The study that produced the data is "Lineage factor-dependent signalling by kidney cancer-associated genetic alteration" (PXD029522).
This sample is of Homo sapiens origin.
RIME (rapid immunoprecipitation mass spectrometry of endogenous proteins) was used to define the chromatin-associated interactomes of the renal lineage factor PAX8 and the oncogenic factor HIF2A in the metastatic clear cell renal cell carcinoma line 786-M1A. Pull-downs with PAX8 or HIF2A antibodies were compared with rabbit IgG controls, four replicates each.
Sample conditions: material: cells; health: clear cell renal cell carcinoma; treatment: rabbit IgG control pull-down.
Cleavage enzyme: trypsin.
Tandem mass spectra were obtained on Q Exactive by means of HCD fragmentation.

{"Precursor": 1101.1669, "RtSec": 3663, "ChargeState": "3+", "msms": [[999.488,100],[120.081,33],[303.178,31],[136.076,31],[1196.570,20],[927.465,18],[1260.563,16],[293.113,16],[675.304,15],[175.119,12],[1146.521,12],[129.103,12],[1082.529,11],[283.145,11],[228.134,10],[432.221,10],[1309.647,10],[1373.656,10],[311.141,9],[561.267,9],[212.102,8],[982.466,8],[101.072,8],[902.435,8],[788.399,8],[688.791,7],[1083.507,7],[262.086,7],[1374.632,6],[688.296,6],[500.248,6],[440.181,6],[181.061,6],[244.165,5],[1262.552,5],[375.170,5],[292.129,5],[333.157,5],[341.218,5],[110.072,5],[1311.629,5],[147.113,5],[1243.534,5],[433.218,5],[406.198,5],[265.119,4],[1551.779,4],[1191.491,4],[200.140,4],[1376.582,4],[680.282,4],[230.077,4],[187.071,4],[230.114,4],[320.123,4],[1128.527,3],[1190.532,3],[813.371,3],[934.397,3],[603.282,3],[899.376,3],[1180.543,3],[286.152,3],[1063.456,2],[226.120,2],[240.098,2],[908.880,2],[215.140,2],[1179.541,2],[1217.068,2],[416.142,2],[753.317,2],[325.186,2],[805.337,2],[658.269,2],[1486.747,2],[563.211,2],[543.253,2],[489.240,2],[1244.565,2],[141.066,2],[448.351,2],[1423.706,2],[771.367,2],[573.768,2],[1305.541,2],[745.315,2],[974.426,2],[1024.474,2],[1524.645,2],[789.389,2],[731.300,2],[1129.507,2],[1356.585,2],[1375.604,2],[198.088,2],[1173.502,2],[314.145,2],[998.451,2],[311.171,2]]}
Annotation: 175.119 -> y1 +R, 303.178 -> y2 +Q, 432.221 -> y3 +E, 561.267 -> y4 +E, 675.304 -> y5 +N, 788.399 -> y6 +L, 902.435 -> y7 +N, 999.488 -> y8 +P, 500.248 -> y8 2+, 1146.521 -> y9 +M[+15.9949], 573.768 -> y9 2+, 1260.563 -> y10 +N, 1373.656 -> y11 +L, 1486.747 -> y12 +I, 187.071 -> b2 +AD, 416.142 -> b4 +NN[+0.9840], 563.211 -> b5 +F, 805.337 -> b7 +NK, 934.397 -> b8 +E, 1191.491 -> b10 +QQ[+0.9840], 1305.541 -> b11 +N, 1376.582 -> b12 +A, 688.791 -> b12 2+, 286.152 -> y2-NH3, 543.253 -> y4-H2O, 771.367 -> y6-NH3, 982.466 -> y8-NH3, 1082.529 -> y9-CH4SO, 1128.527 -> y9-H2O, 1129.507 -> y9-NH3, 1196.570 -> y10-CH4SO, 1243.534 -> y10-NH3, 1309.647 -> y11-CH4SO, 1551.779 -> y13-CH4SO, 1173.502 -> b10-H2O, 680.282 -> b12-NH3 2+, 753.317 -> b13-H2O 2+, 899.376 -> b15-H2O 2+, 200.140 -> int LN-CO, 212.102 -> int PN, 228.134 -> int LN, 230.077 -> int DN, 262.086 -> int NM[+15.9949], 265.119 -> int YE-CO, 283.145 -> int FY-CO, 293.113 -> int YE, 311.141 -> int FY, 325.186 -> int PNL, 333.157 -> int NAF, 341.218 -> int ILN, 375.170 -> int LNM[+15.9949], 406.198 -> int YEI, 440.181 -> int FYE, 101.072 -> immonium Q, 120.081 -> immonium F, 136.076 -> immonium Y
Best hit: ADNN[+0.9840]FNKEQQ[+0.9840]NAFYEILNM[+15.9949]PNLNEEQR
How sure: long shot
Other possibilities: ADN[+0.9840]NFNKEQQ[+0.9840]NAFYEILNM[+15.9949]PNLNEEQR - long shot; ADNN[+0.9840]FNKEQ[+0.9840]QNAFYEILNM[+15.9949]PNLNEEQR - long shot; ADN[+0.9840]NFNKEQ[+0.9840]QNAFYEILNM[+15.9949]PNLNEEQR - long shot
Localization is not certain.
Taxon: Staphylococcus aureus | Precursor neutral mass: 3300.479 Da